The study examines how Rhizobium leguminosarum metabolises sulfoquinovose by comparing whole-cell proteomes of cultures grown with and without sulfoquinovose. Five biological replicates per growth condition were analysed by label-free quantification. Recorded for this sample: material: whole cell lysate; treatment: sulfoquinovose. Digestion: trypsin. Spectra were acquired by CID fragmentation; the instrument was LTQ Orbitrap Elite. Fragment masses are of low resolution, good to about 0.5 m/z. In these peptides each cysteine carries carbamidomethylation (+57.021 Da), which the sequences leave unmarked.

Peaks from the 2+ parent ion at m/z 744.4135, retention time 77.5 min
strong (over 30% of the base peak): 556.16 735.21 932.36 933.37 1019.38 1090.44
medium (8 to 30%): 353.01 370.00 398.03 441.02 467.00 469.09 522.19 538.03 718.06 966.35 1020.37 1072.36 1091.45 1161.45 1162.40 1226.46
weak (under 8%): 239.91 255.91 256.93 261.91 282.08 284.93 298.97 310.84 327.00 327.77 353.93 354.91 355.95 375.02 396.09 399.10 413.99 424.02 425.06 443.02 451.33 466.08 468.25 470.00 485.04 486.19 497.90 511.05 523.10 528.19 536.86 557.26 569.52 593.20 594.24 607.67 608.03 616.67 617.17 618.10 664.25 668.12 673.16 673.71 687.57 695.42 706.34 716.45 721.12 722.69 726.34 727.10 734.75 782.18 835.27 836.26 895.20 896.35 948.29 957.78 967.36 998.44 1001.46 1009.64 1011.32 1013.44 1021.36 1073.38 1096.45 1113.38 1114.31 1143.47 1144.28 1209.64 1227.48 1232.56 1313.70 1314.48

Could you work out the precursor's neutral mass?
Using (m/z − 1.00728) × 2, the mass is 1486.812 Da.

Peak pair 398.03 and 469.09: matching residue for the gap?
Peak-to-peak difference 71.06; matches alanine (A), residue mass 71.04.

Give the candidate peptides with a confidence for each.
#1 AALAAASPELAFISR: 0.99

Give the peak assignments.
255.91: b3; 261.91: y2; 298.97: a4; 327.00: b4; 370.00: a5; 375.02: y3; 398.03: b5; 399.10: b5+i; 441.02: a6; 467.00: y8^2; 469.09: b6; 470.00: b6+i; 522.19: y4; 523.10: y4+i; 528.19: a7; 538.03: b7-H2O; 556.16: b7; 557.26: b7+i; 593.20: y5; 594.24: y5+i; 706.34: y6; 735.21: p-H2O^2; 782.18: b9; 835.27: y7; 836.26: y7+i; 932.36: y8; 933.37: y8+i; 948.29: b11-H2O; 966.35: b11; 967.36: b11+i; 1001.46: y9-H2O; 1019.38: y9; 1020.37: y9+i; 1072.36: y10-H2O; 1090.44: y10; 1091.45: y10+i; 1113.38: b12; 1114.31: b12+i; 1143.47: y11-H2O; 1161.45: y11; 1162.40: y11+i; 1226.46: b13; 1227.48: b13+i; 1232.56: y12